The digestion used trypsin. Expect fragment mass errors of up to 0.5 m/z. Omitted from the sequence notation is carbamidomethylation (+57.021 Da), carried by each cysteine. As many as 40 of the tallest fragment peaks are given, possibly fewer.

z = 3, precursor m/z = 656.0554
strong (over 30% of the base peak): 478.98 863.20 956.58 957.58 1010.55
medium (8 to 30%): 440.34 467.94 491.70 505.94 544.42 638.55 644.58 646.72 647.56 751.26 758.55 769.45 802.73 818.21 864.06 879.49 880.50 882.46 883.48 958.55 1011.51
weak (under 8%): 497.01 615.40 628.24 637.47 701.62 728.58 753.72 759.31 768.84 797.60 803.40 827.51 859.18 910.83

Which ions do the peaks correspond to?
* 615.40 = y5
* 728.58 = y6
* 956.58 = y8
* 478.98 = y8++
* 544.42 = y9++
* 863.20 = y15++
* 879.49 = b8
* 440.34 = b8++
* 1010.55 = b9
* 505.94 = b9++
* 797.60 = b14++
* 910.83 = b16++
* 497.01 = b9-H2O++
* 880.50 = b8 iso1
* 957.58 = y8 iso1
* 1011.51 = b9 iso1

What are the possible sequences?
  LKPIVEQAMPMLIELLK: confident, 99%

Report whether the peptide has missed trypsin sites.
No.